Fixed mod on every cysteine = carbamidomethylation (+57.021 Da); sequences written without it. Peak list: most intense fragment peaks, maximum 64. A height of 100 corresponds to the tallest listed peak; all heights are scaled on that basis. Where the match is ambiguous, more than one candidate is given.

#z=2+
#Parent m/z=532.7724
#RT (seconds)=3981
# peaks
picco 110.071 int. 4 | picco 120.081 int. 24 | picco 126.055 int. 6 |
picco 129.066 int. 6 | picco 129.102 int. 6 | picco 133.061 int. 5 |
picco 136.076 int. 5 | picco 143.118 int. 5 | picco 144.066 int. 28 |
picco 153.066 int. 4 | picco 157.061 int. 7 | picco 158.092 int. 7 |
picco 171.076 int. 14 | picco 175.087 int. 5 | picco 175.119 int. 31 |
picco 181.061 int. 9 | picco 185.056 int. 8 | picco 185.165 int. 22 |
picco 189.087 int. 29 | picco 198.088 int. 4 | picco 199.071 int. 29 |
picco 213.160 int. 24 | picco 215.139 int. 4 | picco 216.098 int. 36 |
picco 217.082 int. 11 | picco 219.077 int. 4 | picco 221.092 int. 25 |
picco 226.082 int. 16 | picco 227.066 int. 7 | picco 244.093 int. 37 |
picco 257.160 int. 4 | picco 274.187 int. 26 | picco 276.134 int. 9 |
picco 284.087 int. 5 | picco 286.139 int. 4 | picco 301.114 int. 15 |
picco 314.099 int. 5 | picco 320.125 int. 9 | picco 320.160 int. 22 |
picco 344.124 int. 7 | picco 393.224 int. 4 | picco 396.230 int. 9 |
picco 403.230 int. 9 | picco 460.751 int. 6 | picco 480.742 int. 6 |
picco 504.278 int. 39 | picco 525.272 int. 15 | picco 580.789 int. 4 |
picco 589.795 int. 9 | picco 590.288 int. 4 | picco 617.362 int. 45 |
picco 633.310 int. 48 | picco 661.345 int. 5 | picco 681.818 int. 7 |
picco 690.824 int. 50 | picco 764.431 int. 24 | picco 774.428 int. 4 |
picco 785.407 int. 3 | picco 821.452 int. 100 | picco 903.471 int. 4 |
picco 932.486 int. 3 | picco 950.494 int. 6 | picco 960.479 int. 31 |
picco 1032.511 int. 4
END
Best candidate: NEGFLTEVR (99%)
Modified residues: none
Intensity explained: 45%
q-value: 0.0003
Taxon: Bos taurus
Neutral mass: 1063.530 Da
Annotation: 120.081 immonium F, 158.092 y1-NH3+, 175.119 y1+, 215.139 internal LT, 216.098 a2+, 226.082 b2-H2O+, 227.066 b2-NH3+, 244.093 b2+, 257.160 y2-NH3+, 274.187 y2+, 284.087 b3-NH3+, 301.114 b3+, 403.230 y3+, 504.278 y4+, 617.362 y5+, 764.431 y6+, 821.452 y7+, 932.486 y8-H2O+, 950.494 y8+

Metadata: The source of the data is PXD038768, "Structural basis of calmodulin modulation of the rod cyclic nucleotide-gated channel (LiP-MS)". The sample was sourced from Bos taurus. The sample: material: rod outer segment membranes. Protein digestion was performed with trypsin. Data were collected with HCD fragmentation on Orbitrap Exploris 480.